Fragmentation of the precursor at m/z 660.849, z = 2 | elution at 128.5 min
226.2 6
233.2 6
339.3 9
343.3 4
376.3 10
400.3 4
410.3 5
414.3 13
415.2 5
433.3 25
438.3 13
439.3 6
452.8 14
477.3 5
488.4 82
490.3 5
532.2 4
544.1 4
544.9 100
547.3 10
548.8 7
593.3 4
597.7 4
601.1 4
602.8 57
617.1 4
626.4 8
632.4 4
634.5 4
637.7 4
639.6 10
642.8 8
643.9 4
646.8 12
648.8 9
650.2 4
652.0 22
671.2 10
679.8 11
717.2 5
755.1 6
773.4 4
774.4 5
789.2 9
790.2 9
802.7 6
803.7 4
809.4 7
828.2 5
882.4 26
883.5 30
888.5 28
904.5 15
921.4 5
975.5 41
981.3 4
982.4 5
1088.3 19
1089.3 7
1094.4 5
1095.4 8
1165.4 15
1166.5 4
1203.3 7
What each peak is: {"975.5": "b(7)", "652.0": "precursor-H2O²⁺", "904.5": "b(6)", "414.3": "b(2)", "789.2": "b(5)", "626.4": "b(4)", "233.2": "y(2)", "532.2": "y(5)", "343.3": "b(1)"}
Leading candidate: [TMT6plex]-LAPDYDALDV (90%)
Molecular formula: C57[13C]4H94N11[15N]O20; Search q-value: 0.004; Species: Homo sapiens; Termini: one end was not made by the enzyme; Order not shown by the fragments: P3-D4, D9-V10

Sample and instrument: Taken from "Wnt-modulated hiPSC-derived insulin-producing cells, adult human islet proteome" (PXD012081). Sample origin: Homo sapiens. Sample details: run type: fraction series; material: hiPSC-derived pancreatic endocrine cells and adult pancreatic islets (mixed in TMT pool); extract: basic pH reversed-phase peptide fraction. The digestion used trypsin. Precursors were fragmented using CID; instrument: Orbitrap Fusion. Fragment m/z values are accurate only to about 0.5.